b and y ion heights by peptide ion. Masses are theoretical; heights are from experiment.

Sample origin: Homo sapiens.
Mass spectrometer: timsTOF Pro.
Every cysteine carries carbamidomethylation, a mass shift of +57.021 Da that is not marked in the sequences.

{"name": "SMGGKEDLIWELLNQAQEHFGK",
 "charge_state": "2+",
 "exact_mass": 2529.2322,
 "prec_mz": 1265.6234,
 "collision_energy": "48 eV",
 "peaks": [[1599.791,73,"y13"],[1284.670,61,"y11"],[1117.535,71,"b10"],[1058.501,74,"y9"],[931.455,26,"b9"],[818.371,78,"b8"],[351.203,100,"y3"]]}

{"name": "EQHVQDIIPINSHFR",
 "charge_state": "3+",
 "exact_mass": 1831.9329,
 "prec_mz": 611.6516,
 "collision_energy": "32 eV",
 "peaks": [[983.542,31,"y8"],[963.489,27,"b8"],[870.458,100,"y7"],[852.452,8,"y14++"],[850.405,12,"b7"],[773.405,10,"y6"],[737.321,83,"b6"],[660.321,70,"y5"],[622.294,23,"b5"],[587.317,32,"b10++"],[546.278,52,"y4"],[494.236,48,"b4"],[459.246,25,"y3"],[435.733,46,"y7++"],[425.706,64,"b7++"],[395.167,24,"b3"],[387.206,30,"y6++"],[369.164,51,"b6++"],[322.187,32,"y2"]]}

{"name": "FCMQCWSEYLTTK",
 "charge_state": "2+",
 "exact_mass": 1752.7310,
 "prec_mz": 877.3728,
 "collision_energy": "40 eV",
 "peaks": [[1506.585,32,"b11"],[1446.639,10,"y11"],[1405.537,6,"b10"],[1187.540,31,"y9"],[1129.390,46,"b8"],[1027.510,44,"y8"],[1000.347,15,"b7"],[913.315,53,"b6"],[841.430,45,"y7"],[754.398,75,"y6"],[727.236,38,"b5"],[625.356,47,"y5"],[567.205,61,"b4"],[462.292,37,"y4"],[439.147,73,"b3"],[349.208,43,"y3"],[308.106,35,"b2"],[248.160,100,"y2"]]}

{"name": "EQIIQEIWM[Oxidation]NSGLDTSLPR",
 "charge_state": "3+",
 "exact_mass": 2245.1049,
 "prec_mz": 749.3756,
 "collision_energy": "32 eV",
 "peaks": [[1392.658,25,"y12"],[1059.543,68,"y10"],[1059.038,86,"y18++"],[995.009,60,"y17++"],[938.467,100,"y16++"],[854.462,54,"b7"],[817.896,58,"y14++"],[753.375,68,"y13++"],[741.378,49,"b6"],[696.832,53,"y12++"],[484.277,63,"b4"],[371.193,40,"b3"]]}

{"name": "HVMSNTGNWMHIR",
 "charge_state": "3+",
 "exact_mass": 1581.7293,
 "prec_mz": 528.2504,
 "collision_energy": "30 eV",
 "peaks": [[913.446,54,"y7"],[856.425,46,"y6"],[841.362,38,"b8"],[742.382,33,"y5"],[727.319,45,"b7"],[556.302,100,"y4"],[455.207,78,"b4"],[425.262,56,"y3"],[288.203,56,"y2"]]}

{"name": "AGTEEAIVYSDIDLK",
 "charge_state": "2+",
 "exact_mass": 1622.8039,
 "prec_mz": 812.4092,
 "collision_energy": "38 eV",
 "peaks": [[1394.705,19,"y12"],[1265.662,30,"y11"],[1136.620,51,"y10"],[1065.583,67,"y9"],[1021.484,18,"b10"],[952.499,100,"y8"],[934.452,29,"b9"],[853.430,99,"y7"],[771.388,17,"b8"],[690.367,62,"y6"],[672.320,62,"b7"],[603.335,39,"y5"],[559.236,31,"b6"],[488.308,13,"y4"],[488.199,32,"b5"],[375.224,23,"y3"],[359.156,24,"b4"],[260.197,20,"y2"],[230.114,30,"b3"]]}

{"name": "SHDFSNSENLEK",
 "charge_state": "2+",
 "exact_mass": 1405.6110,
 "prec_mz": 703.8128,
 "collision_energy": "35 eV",
 "peaks": [[1260.513,56,"b11"],[1182.527,40,"y10"],[1067.500,52,"y9"],[1018.386,67,"b9"],[920.432,31,"y8"],[904.343,39,"b8"],[833.400,45,"y7"],[775.301,55,"b7"],[719.357,59,"y6"],[688.269,68,"b6"],[574.226,63,"b5"],[503.282,63,"y4"],[487.194,76,"b4"],[340.125,100,"b3"],[276.155,46,"y2"]]}

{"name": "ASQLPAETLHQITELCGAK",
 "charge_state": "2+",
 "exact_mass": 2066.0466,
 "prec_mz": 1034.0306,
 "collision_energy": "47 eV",
 "peaks": [[1499.752,35,"y13"],[1156.578,75,"y10"],[1048.542,57,"b10"],[778.376,67,"y7"],[697.352,37,"b7"],[548.286,100,"y5"],[287.135,73,"b3"]]}

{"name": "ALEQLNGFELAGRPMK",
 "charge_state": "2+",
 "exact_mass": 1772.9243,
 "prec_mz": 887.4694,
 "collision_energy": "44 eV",
 "peaks": [[1332.709,20,"y12"],[1219.625,42,"y11"],[1105.582,92,"y10"],[1048.561,68,"y9"],[901.492,52,"y8"],[873.446,39,"b8"],[772.450,34,"y7"],[669.357,73,"b6"],[659.366,41,"y6"],[588.329,77,"y5"],[555.314,58,"b5"],[442.230,37,"b4"],[375.206,51,"y3"],[314.171,89,"b3"],[278.153,100,"y2"]]}